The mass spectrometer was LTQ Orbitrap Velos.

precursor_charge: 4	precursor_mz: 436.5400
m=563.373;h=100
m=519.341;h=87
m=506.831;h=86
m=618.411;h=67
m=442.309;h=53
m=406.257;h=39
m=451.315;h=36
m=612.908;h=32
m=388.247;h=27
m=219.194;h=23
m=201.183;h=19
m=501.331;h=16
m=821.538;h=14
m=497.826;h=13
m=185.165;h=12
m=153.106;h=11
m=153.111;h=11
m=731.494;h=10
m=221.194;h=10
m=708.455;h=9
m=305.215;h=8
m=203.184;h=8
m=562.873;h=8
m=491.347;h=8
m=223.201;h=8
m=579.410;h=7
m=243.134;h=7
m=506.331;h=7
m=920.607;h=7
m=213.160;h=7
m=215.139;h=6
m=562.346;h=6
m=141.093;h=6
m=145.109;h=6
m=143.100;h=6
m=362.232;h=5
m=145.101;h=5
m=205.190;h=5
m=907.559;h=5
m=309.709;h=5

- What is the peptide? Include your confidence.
  (itraq8)-TIVIEK(itraq8)K(itraq8)
Estimated confidence: firm

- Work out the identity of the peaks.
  {"int. IV-CO": 185.17, "int. IV": 213.16, "int. IE-CO": 215.14, "int. IE": 243.13, "whole tag": 305.22, "b1": 406.26, "y2++": 442.31, "y1": 451.32, "a2": 491.35, "y3-H2O++": 497.83, "b2-H2O": 501.33, "y3++": 506.83, "b2": 519.34, "int. EK(itraq8)": 562.35, "y4++": 563.37, "y5++": 612.91, "b3": 618.41, "b4": 731.49}

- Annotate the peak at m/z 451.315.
  Assignment for m/z 451.315: y1, i.e. the last residue (K), charge 1+.

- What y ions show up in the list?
  y1, y2, y3, y4 and y5.

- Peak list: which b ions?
  b1, b2, b3 and b4.

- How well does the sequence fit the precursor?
  From the calculated m/z, 436.5431, an error of -7.2 ppm follows.